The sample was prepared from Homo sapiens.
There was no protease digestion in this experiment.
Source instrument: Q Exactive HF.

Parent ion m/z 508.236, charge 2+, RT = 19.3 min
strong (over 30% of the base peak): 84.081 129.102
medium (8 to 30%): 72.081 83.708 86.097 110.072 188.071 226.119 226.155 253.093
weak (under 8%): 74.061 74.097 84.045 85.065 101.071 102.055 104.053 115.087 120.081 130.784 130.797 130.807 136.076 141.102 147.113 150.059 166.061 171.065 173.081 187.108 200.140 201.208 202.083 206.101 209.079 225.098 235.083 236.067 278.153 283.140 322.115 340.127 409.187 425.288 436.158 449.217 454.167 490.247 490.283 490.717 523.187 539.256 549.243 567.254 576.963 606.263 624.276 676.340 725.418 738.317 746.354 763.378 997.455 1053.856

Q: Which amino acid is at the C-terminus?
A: The residue is methionine (M).

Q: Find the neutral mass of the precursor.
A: 1014.457 Da. Working: subtract the proton mass 1.00728 from the m/z, then multiply by 2.

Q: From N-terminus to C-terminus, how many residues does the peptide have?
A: Its length is 9 residues.

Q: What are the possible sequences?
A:
  DHSNIGNKM, probability 99%

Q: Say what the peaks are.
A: 84.08 is K-NH3 immonium, 253.09 is b2, 110.07 is H immonium, 86.10 is L/I immonium, 454.17 is b4, 225.10 is a2, 104.05 is M immonium, 567.25 is b5, 436.16 is b4-H2O, 763.38 is y7, 278.15 is y2, 624.28 is b6, 150.06 is y1, 539.26 is a5, 322.12 is b3-H2O, 746.35 is y7-NH3, 235.08 is b2-H2O, 449.22 is y4, 340.13 is b3, 606.26 is b6-H2O, 676.34 is y6, 738.32 is b7, 549.24 is b5-H2O

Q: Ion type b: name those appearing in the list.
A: b2, b3, b4, b5, b6 and b7.